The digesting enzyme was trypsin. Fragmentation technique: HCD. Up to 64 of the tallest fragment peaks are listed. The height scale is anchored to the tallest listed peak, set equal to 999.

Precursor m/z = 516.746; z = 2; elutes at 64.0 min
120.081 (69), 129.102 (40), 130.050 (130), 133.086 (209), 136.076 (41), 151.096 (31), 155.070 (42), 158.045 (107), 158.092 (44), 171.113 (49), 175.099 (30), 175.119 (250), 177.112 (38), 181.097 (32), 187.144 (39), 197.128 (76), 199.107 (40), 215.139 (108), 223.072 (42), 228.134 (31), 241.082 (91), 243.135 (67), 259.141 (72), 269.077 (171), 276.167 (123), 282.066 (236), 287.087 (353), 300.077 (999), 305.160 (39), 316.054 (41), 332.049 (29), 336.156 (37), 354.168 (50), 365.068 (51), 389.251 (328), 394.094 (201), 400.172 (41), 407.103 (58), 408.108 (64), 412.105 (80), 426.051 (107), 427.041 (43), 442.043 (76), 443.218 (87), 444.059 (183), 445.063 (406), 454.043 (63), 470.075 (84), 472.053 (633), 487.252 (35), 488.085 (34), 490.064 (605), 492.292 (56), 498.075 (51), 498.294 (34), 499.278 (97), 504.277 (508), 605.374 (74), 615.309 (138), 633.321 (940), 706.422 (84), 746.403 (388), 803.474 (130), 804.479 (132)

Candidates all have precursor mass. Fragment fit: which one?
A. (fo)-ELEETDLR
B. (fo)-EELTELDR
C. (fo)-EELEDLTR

Answer: C

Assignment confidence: 90%
What each peak is: 130.050: a1 | 158.045: b1 | 158.092: y1-NH3 | 175.119: y1 | 259.141: y2-NH3 | 269.077: b2-H2O | 276.167: y2 | 287.087: b2 | 389.251: y3 | 400.172: b3 | 487.252: y4-NH3 | 504.277: y4 | 615.309: y5-H2O | 633.321: y5 | 746.403: y6